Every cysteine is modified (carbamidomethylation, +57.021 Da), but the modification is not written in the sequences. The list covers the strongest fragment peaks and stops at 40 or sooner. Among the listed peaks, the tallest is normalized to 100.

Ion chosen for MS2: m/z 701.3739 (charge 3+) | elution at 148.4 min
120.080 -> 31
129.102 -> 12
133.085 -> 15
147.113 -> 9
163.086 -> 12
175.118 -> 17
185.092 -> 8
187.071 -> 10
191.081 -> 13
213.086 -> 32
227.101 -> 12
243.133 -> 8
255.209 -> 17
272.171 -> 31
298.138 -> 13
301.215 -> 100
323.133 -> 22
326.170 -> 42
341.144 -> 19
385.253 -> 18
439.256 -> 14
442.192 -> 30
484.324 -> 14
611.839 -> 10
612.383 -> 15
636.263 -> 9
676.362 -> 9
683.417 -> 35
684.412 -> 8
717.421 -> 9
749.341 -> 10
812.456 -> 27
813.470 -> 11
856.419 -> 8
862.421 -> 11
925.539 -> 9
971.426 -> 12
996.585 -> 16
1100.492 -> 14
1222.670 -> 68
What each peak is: {"175.118": "y1", "272.171": "y2", "385.253": "y3", "484.324": "y4", "612.383": "y5", "683.417": "y6", "812.456": "y7", "925.539": "y8", "996.585": "y9", "1222.670": "y11", "611.839": "y11++", "213.086": "b2", "341.144": "b3", "442.192": "b4", "323.133": "b3-H2O", "636.263": "b6-H2O", "749.341": "b7-H2O", "862.421": "b8-H2O", "185.092": "a2", "227.101": "int(PE)", "243.133": "int(LE)", "298.138": "int(PEA)", "326.170": "int(PDL)", "439.256": "int(PDLL)"}
Peptide: [-17.0265]-QTQTPDLLPEALEAQVLPR
Probability correct: 99%
PTMs: cyclisation to pyroglutamate on the N-terminus
Calculated mass: 2101.1055 Da
Mass error: -2.7 ppm
Matched intensity: 63%
Backbone bonds with an ion: 13 of 18
Protein's organism: Homo sapiens
Precursor neutral mass: 2101.100 Da
Residues the ladder does not order: Q1-T2, P5-L8, P9-E10

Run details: The sample was prepared from Homo sapiens. The digest was prepared with trypsin. Frag. method: HCD.